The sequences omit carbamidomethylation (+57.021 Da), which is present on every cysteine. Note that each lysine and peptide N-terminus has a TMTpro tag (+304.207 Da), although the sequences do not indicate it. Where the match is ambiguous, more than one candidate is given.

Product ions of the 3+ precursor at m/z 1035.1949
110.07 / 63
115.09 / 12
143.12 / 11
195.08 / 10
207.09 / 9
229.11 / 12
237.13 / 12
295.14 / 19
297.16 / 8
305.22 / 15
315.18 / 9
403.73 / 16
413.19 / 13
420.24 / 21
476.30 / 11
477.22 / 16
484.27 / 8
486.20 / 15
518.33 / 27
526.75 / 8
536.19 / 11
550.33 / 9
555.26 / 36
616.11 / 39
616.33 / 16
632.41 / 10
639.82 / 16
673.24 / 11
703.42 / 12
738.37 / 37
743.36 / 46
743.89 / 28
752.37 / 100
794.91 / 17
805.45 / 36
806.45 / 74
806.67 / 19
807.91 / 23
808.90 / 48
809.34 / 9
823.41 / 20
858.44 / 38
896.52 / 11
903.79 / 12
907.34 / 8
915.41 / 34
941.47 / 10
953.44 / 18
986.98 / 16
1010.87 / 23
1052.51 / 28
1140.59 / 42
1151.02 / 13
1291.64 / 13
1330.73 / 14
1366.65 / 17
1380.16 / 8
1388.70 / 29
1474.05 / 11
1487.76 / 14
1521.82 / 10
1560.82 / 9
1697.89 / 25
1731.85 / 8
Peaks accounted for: 110.07 -> immonium H, 403.73 -> y4++, 420.24 -> b1, 743.36 -> b11-H2O++, 752.37 -> b11++, 806.45 -> y4, 808.90 -> b12++, 858.44 -> b13++, 953.44 -> b6, 986.98 -> b15++, 1052.51 -> b7, 1140.59 -> y17++, 1291.64 -> y8, 1366.65 -> b10, 1388.70 -> y9, 1487.76 -> y10, 1697.89 -> b13-H2O
Likeliest peptide: DTSSEEVNLSHIVPCEPVPEEK 0.99
Modifications: only the fixed ones
Molecular formula: C121[13C]14H217N29[15N]4O47S
Calculated monoisotopic mass: 3102.5676 Da
Error: -1.5 ppm
Bonds covered: 11 of 21
From protein: Spartin (SPART, Q8N0X7)
Residues: 391-412
Observed mass: 3102.563 Da
Order not fixed by the main ion series: T2-E5, N8-S10, E16-V18, P19-K22

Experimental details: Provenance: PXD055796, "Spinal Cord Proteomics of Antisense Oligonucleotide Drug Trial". Sample source (organism): Homo sapiens. Recorded for this sample: run type: fraction series; material: spinal cord tissue; extract: high-pH reversed-phase peptide fraction; fraction: 49. Digestion: trypsin. The fragmentation method was HCD, and the measurements were made on Orbitrap Astral.